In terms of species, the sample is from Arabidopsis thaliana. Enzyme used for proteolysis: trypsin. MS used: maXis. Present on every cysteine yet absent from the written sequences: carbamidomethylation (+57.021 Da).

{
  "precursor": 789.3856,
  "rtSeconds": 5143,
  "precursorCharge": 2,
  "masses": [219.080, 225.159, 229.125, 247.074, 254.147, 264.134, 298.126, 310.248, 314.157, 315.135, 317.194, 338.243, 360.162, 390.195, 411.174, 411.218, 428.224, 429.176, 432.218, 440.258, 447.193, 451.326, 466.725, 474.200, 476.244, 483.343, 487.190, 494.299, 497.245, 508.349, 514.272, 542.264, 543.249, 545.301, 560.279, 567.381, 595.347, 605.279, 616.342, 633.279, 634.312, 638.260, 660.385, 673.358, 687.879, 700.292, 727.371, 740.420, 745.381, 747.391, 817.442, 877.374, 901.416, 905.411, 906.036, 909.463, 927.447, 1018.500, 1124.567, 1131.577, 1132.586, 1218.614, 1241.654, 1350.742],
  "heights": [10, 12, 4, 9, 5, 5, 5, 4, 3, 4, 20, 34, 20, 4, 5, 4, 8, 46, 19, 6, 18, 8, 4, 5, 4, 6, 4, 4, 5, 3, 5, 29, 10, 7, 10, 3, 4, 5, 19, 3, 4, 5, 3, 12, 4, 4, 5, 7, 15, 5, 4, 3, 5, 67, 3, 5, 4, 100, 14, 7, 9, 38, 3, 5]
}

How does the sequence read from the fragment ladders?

With m/z 789.3856 and charge 2+, the precursor has a neutral mass of 1576.757 Da.

Series: y; read from: C-terminus; start: water plus a proton (19.018):
y ion 317.194: +298.176 = an unread stretch
y ion 432.218: +115.024 = D
y ion 545.301: +113.083 = L/I
y ion 616.342: +71.041 = A
y ion 745.381: +129.039 = E
y ion 905.411: +160.030 = C(+57.02)
y ion 1018.500: +113.089 = L/I
y ion 1131.577: +113.077 = L/I
y ion 1218.614: +87.037 = S
From the end of the y ladder to the whole peptide (MH+): 359.15 = an unread stretch

b ions, from the N-terminus, starting at a proton (1.007):
b2 247.074: +246.067 = tentatively D + M, order unknown
b3 360.162: +113.088 = L/I
b4 447.193: +87.031 = S
b5 560.279: +113.086 = L/I
b6 673.358: +113.079 = L/I

Combined: [246.067]LSLLCEALD[298.176]. These steps give only the mass of each gap. Leu and Ile weigh the same, so both are written L.

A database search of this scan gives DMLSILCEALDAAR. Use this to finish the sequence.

Gap 246.067 -> DM (246.067)
Gap 298.176 -> AAR (298.175)
Total: 1576.759 Da calculated, 1576.757 Da from the precursor.

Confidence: almost certain
Fragment assignments:
y9 1018.500
y8 905.411
b4-H2O 429.176
y11 1218.614
b5-H2O 542.264
y3 317.194
b3 360.162
y6 616.342
y4 432.218
b4 447.193
y7 745.381
b6 673.358
b5 560.279
a2 219.080
b2 247.074
y5 545.301
y10 1131.577
LCEA internal 474.200
y7-H2O 727.371
y2-NH3 229.125